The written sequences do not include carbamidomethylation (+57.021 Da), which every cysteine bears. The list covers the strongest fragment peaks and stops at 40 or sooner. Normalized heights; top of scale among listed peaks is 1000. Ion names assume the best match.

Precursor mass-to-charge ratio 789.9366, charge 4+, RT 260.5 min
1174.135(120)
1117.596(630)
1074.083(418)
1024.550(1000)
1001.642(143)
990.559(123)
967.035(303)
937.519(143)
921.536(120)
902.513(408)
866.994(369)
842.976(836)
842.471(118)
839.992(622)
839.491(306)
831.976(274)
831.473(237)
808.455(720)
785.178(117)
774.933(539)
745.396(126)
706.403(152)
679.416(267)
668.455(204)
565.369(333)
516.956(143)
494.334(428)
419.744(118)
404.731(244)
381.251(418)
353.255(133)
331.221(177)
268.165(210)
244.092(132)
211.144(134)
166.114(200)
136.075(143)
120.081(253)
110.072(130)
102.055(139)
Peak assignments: y2 = 331.22, y2++ = 166.11, y13++ = 706.40, y14++ = 774.93, y14+++ = 516.96, y15++ = 831.47, y16++ = 866.99, y17++ = 902.51, y18++ = 967.04, y19++ = 1024.55, y20++ = 1074.08, y21++ = 1117.60, y21+++ = 745.40, y22++ = 1174.14, internal NE = 244.09, imm(E) = 102.06, imm(H) = 110.07, y15++ 13C = 831.98
Putative peptide: (ac)-IGGILANELSVDEAALHAAVIAINEAIDRR, 90%
Formula: C137H230N40O45 | Theoretical neutral mass: 3155.6939 Da | Share of listed intensity explained: 47% | Backbone bonds with an ion: 11 of 29 | Observed mass: 3155.717 Da | Residues the ladder does not order: I1-E8, A18-D28

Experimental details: Taxon: Homo sapiens. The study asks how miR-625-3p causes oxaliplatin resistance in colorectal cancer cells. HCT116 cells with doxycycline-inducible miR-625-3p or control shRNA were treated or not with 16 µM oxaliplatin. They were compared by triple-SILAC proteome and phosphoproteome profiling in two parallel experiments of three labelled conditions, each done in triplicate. The sample: strain: HCT116; material: cells; medium: SILAC RPMI 1640 with dialysed fetal bovine serum; method: triple SILAC, Q Exactive DDA Top12 proteome. The proteins had been digested by trypsin. Frag. method: HCD.